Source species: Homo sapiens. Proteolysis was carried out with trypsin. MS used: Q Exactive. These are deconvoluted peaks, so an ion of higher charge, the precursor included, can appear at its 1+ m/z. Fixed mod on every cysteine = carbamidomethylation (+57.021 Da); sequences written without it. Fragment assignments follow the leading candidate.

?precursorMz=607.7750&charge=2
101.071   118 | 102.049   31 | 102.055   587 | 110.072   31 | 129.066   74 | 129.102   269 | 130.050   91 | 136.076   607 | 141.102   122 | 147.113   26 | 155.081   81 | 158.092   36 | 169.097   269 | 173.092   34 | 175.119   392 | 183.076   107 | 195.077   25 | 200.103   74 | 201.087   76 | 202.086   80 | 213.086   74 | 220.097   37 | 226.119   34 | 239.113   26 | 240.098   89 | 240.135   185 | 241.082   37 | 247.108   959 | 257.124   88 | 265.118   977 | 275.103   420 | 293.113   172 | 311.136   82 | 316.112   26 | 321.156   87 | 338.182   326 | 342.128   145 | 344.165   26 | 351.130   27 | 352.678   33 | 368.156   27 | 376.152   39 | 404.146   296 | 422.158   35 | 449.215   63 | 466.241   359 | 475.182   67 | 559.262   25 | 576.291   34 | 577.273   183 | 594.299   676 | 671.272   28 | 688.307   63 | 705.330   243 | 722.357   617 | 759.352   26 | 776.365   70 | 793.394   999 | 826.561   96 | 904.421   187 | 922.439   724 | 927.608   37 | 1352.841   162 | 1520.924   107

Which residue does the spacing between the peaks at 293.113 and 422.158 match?
Observed difference: 129.045. Matching residue: glutamate (E). Residue mass: 129.043.

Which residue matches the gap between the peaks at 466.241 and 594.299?
Between the peaks lies a gap of 128.058, matching glutamine (Q), for which the residue mass is 128.059.

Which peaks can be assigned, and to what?
y1+ +R = 175.119; y2+ +Y = 338.182; y3+ +Q = 466.241; y4+ +Q = 594.299; y5+ +Q = 722.357; y6+ +A = 793.394; y7+ +E = 922.439; b2+ +EY = 293.113; b3+ +E = 422.158; y1-NH3+ = 158.092; y2-NH3+ = 321.156; y3-NH3+ = 449.215; y4-H2O+ = 576.291; y4-NH3+ = 577.273; y5-NH3+ = 705.330; y6-NH3+ = 776.365; y7-H2O+ = 904.421; b2-H2O+ = 275.103; b3-H2O+ = 404.146; b4-H2O+ = 475.182; a1+ = 102.055; a2+ = 265.118; EA-CO internal = 173.092; EA-H2O internal = 183.076; AQ internal = 200.103; EA internal = 201.087; QQ internal = 257.124; imm. Q = 101.071; imm. Y = 136.076

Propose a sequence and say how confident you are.
EYEAQQQYR 0.99

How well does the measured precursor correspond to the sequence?
The deviation from the calculated m/z of 607.7755 is -0.8 ppm.

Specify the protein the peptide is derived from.
ATP-binding cassette sub-family F member 3 (ABCF3, Q9NUQ8), residues 426 to 434.